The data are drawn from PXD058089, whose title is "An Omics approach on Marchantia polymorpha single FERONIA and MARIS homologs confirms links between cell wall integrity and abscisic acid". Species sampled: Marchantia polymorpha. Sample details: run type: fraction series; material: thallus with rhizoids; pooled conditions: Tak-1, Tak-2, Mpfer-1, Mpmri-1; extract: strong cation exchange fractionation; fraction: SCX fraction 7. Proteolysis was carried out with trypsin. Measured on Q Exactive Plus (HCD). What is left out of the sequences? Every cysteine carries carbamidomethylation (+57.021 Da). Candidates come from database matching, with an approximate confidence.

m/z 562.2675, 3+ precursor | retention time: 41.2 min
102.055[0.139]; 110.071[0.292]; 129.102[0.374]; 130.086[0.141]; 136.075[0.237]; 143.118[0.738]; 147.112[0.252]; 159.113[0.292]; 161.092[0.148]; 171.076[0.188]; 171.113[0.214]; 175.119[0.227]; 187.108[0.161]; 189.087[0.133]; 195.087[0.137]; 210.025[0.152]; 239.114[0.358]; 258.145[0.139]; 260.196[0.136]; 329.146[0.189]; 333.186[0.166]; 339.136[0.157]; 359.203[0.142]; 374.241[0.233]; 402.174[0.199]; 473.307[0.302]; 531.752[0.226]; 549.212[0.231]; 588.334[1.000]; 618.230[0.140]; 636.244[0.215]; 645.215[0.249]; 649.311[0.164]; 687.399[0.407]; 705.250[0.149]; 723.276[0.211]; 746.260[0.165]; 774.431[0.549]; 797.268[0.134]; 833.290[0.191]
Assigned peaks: {"147.11": "y1", "260.20": "y2", "374.24": "y3", "473.31": "y4", "588.33": "y5", "687.40": "y6", "774.43": "y7", "239.11": "b2", "402.17": "b3", "549.21": "b4", "636.24": "b5", "723.28": "b6", "129.10": "y1-18", "130.09": "y1-17", "618.23": "b5-18", "159.11": "internal SV-28", "161.09": "internal ST-28", "171.08": "internal ST-18", "187.11": "internal SV", "189.09": "internal ST", "329.15": "internal DVN", "110.07": "Imm-H", "136.08": "Imm-Y"}
Interpretation: THYM(ox)SSSTSVDVNLK (high)
Modified residues: oxidation on M4
Calculated monoisotopic mass: 1683.7774 Da
Matched intensity: 65%
Bonds covered: 12 of 14
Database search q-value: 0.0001
Observed mass: 1683.781 Da
Residues the ladder does not order: T1-H2, S7-T8